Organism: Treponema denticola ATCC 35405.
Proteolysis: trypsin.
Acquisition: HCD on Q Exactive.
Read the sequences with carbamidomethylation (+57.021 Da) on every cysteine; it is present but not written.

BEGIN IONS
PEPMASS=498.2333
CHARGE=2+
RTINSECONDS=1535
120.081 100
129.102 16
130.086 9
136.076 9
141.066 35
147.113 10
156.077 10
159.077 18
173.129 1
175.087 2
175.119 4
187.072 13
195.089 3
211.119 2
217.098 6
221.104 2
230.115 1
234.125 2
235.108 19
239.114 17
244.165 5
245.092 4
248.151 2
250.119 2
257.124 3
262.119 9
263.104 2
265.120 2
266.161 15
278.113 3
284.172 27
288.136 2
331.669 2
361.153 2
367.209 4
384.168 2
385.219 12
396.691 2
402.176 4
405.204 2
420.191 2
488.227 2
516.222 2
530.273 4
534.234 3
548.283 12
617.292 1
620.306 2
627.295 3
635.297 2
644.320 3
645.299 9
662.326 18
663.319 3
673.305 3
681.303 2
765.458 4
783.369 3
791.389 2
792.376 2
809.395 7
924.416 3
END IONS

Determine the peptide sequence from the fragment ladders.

The precursor ion at m/z 498.2333 carries charge 2+, so its neutral mass is 994.452 Da.

The y ions, taken from the C-terminus, build up from water plus a proton (19.018):
y1 147.113: +128.095 = K
y2 284.172: +137.059 = H
y3 385.219: +101.047 = T
y4 548.283: +163.064 = Y
y5 662.326: +114.043 = N
y6 809.395: +147.069 = F
y7 924.416: +115.021 = D
MH+ - last y ion: 71.04 = A

The assignment is ADFNYTHK, and calculation gives its mass as 994.451 Da.

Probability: 0.99
Ion assignments: 147.113 (y1), 284.172 (y2), 385.219 (y3), 548.283 (y4), 662.326 (y5), 331.669 (y5++), 809.395 (y6), 405.204 (y6++), 924.416 (y7), 187.072 (b2), 129.102 (y1-H2O), 130.086 (y1-NH3), 266.161 (y2-H2O), 367.209 (y3-H2O), 530.273 (y4-H2O), 644.320 (y5-H2O), 645.299 (y5-NH3), 791.389 (y6-H2O), 396.691 (y6-NH3++), 159.077 (a2), 211.119 (internal TH-CO), 221.104 (internal TH-H2O), 234.125 (internal FN-CO), 235.108 (internal DF-CO), 239.114 (internal TH), 250.119 (internal NY-CO), 262.119 (internal FN), 263.104 (internal DF), 265.120 (internal YT), 278.113 (internal NY), 384.168 (internal YTH-H2O), 402.176 (internal YTH), 516.222 (internal NYTH), 120.081 (Imm-F), 136.076 (Imm-Y)